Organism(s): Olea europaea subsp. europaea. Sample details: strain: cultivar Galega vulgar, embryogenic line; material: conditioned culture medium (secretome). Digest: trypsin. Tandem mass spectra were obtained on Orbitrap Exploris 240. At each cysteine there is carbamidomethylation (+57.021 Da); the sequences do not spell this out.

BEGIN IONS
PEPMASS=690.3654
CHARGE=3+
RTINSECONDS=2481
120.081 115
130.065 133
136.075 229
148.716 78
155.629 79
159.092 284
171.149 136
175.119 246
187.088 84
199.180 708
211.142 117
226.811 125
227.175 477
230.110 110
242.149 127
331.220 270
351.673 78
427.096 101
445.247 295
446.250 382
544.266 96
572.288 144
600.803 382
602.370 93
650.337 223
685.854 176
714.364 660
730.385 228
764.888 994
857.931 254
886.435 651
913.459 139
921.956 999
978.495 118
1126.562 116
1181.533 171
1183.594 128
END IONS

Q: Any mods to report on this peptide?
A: None to report.

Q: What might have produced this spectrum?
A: ILAGWTGAVGPTALAEDDRR
Assignment confidence: 99%

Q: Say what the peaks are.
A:
| m/z | ion |
|---|---|
| 159.092 | imm. W |
| 175.119 | y1 |
| 199.180 | a2 |
| 227.175 | b2 |
| 242.149 | int LAG |
| 331.220 | y2 |
| 446.250 | y3 |
| 572.288 | y10^2+ |
| 600.803 | y11^2+ |
| 650.337 | y12^2+ |
| 685.854 | y13^2+ |
| 714.364 | y14^2+ |
| 764.888 | y15^2+ |
| 857.931 | y16^2+ |
| 886.435 | y17^2+ |
| 921.956 | y18^2+ |
| 978.495 | y19^2+ |
| 1126.562 | y10-NH3 |